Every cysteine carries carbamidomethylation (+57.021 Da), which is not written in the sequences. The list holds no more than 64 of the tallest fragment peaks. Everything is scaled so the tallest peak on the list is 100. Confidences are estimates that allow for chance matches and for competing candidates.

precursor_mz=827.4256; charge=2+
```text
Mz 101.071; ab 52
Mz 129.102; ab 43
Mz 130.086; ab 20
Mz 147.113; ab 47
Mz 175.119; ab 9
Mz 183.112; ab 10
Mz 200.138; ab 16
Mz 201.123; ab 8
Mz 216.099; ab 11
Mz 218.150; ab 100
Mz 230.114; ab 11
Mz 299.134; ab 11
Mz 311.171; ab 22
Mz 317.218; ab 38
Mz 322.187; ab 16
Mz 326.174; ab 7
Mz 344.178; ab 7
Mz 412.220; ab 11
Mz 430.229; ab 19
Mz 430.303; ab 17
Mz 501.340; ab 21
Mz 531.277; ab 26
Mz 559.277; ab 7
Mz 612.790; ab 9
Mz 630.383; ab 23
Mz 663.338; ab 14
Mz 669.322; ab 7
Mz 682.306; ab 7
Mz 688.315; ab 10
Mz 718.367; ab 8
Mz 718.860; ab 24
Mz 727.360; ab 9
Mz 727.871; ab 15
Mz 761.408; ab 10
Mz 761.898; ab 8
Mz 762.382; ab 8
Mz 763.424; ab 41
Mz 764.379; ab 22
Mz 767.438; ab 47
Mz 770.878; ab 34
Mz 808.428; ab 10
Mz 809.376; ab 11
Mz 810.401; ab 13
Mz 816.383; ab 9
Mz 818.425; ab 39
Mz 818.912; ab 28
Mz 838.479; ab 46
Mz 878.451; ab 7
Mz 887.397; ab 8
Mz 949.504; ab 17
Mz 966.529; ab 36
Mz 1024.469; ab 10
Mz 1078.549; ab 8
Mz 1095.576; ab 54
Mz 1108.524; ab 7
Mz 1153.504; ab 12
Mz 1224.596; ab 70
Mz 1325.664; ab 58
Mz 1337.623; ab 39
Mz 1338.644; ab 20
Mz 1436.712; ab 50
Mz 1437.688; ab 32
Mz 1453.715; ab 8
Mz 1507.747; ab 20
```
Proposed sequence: LSQTEEQAHEALVAK
Confidence: 99%
Molecular formula: C70H116N20O26; Explained intensity: 77%; Bond coverage: 14 of 14; Residues whose order the peaks leave open: none
Identified fragments:
y1+	147.11
y2+	218.15
y3+	317.22
y4+	430.30
y5+	501.34
y6+	630.38
y7+	767.44
y8+	838.48
y9+	966.53
y10+	1095.58
y12+	1325.66
y12++	663.34
y13+	1453.72
y13++	727.36
y14++	770.88
b2+	201.12
b4+	430.23
b5+	559.28
b6+	688.32
b7+	816.38
b8+	887.40
b9+	1024.47
b10+	1153.50
b12+	1337.62
b12++	669.32
b13+	1436.71
b13++	718.86
b14+	1507.75
y1-H2O+	129.10
y1-NH3+	130.09
y2-H2O+	200.14
y9-NH3+	949.50
y10-NH3+	1078.55
y13-H2O++	718.37
y14-NH3++	762.38
b2-H2O+	183.11
b3-H2O+	311.17
b4-H2O+	412.22
a5+	531.28
parent-H2O++	818.43
parent-NH3++	818.91
internal SQ	216.10
internal QT	230.11
imm(Q)	101.07

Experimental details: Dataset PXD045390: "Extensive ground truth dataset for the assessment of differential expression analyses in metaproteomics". Digestion of the proteins employed trypsin. Instrument: Orbitrap Exploris 480, HCD.